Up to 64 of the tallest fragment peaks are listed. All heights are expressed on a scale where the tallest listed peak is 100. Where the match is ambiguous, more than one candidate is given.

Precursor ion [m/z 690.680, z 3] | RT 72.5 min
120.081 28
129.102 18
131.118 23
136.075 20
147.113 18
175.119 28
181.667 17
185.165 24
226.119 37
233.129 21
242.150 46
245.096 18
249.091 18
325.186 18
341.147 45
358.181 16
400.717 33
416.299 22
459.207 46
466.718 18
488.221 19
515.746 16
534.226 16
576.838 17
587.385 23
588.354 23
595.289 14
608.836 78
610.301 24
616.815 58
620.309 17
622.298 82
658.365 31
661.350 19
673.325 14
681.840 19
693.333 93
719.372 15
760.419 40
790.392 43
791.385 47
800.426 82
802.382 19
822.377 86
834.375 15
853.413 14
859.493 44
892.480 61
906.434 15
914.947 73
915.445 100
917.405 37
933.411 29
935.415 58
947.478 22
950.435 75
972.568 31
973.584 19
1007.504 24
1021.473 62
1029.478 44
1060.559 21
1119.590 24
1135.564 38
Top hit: LQPQVGW(kyn)EVNDPDGDLRK, 0.35
Observed mass: 2069.018 Da
Peak identities:
129.102	y1-H2O
147.113	y1
242.150	b2
325.186	internal-PQV
400.717	y7++
416.299	y3
588.354	y5
610.301	y16+++
620.309	y11-H2O++
800.426	y7
802.382	y14++
906.434	y16-NH3++
914.947	y16++
915.445	y8

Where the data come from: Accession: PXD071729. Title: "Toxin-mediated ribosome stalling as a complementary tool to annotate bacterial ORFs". The sample material stems from Mycobacterium tuberculosis H37Rv. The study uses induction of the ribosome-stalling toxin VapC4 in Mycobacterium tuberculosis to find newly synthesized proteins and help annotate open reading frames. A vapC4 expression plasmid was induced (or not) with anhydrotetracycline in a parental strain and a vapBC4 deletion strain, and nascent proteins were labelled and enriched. enzyme=trypsin. The peptides were measured on Orbitrap Eclipse.